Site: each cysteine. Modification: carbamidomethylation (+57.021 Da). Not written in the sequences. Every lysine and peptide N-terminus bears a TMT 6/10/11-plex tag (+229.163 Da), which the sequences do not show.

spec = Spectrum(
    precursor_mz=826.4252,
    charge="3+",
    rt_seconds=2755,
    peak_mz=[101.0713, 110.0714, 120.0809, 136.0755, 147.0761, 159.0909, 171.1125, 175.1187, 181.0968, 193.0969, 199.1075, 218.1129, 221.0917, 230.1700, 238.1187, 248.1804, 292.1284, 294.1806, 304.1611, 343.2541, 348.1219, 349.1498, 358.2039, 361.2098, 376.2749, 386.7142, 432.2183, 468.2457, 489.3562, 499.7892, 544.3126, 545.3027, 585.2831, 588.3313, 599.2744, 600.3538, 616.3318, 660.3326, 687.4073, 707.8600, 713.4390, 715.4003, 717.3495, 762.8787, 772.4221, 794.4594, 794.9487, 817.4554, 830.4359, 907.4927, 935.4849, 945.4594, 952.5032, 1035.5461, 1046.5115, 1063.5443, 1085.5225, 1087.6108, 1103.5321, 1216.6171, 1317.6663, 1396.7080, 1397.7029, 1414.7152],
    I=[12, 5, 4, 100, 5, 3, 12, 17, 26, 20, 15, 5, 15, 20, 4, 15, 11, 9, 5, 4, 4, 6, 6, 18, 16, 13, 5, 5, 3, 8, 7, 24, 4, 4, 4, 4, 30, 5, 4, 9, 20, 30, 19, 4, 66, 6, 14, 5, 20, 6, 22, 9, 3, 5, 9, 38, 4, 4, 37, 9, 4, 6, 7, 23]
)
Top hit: MPSAVGYQPTLGTDLGDLQER (firm)
Bond coverage: 17 of 20
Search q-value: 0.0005
Protein: ATP synthase subunit beta (atpD, A0A6P1ZNR4)
Order not fixed by the main ion series: P2-A4, D17-L18
Peak annotations: 175.1187 [y1]; 304.1611 [y2]; 432.2183 [y3]; 660.3326 [y5]; 717.3495 [y6]; 830.4359 [y7]; 945.4594 [y8]; 1046.5115 [y9]; 1103.5321 [y10]; 1216.6171 [y11]; 1317.6663 [y12]; 1414.7152 [y13]; 707.8600 [y13++]; 361.2098 [b1]; 616.3318 [b4]; 715.4003 [b5]; 772.4221 [b6]; 935.4849 [b7]; 1063.5443 [b8]; 1085.5225 [y10-H2O]; 1396.7080 [y13-H2O]; 762.8787 [y14-H2O++]; 687.4073 [a5]; 907.4927 [a7]; 1035.5461 [a8]; 171.1125 [int(AV)]; 181.0968 [int(PT-H2O)]; 193.0969 [int(GY-CO)]; 199.1075 [int(PT)]; 221.0917 [int(GY)]; 292.1284 [int(YQ)]; 349.1498 [int(GYQ)]; 585.2831 [int(PTLGTD)]; 101.0713 [immonium Q]; 136.0755 [immonium Y]; 230.1700 [cleaved tag]; 1397.7029 [y13-H2O isotope]

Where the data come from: The sample under study is from Oceanidesulfovibrio marinus. Recorded for this sample: run type: fraction series; strain: CS1; material: cells. Protease: trypsin. Peptides were fragmented with HCD and the spectra were recorded on Q Exactive Plus.